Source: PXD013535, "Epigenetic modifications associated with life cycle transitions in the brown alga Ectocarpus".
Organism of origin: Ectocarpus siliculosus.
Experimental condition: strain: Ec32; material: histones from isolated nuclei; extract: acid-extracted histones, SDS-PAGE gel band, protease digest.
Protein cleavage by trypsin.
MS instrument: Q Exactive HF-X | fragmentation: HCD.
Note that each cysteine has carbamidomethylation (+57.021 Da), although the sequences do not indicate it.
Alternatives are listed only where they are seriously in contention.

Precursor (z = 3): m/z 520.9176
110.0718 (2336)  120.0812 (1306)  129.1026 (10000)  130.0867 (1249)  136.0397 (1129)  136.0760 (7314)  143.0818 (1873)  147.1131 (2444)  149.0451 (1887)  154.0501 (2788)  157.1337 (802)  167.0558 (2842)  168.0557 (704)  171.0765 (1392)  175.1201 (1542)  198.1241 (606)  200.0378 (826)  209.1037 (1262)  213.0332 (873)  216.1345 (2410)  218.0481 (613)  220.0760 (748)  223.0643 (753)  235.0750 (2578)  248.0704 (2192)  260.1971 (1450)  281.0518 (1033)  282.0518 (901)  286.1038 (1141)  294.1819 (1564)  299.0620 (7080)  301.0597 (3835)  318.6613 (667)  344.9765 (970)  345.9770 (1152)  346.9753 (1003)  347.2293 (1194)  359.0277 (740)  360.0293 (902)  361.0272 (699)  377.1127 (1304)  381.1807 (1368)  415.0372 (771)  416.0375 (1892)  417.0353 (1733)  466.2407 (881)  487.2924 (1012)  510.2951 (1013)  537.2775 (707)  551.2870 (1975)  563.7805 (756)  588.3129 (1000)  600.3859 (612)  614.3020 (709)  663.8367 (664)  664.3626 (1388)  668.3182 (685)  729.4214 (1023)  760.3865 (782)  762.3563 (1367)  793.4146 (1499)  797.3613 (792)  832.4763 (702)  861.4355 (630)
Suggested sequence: SM[+15.9949]VTHQTSYYSKL
Estimated probability: 99%
Competing matches: none found
Elemental formula: C68H105N17O23S
Precursor mass error: +1.3 ppm
Bond coverage: 8 of 12
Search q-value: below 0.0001
Organism: Ectocarpus siliculosus
Observed mass: 1559.731 Da
Fragment ions:
- 110.0718: imm(H)
- 136.0760: imm(Y)
- 171.0765: b2-64
- 235.0750: b2
- 260.1971: y2
- 347.2293: y3
- 510.2951: y4
- 563.7805: y9^2
- 614.3020: y10^2
- 663.8367: y11^2
- 760.3865: y6
- 861.4355: y7
Likely co-fragmented peptide: SCELGISM[+15.9949]K [z=2] - y1 147.1131, b2 248.0704, b3 377.1127, y3 381.1807, y5 551.2870, y7 793.4146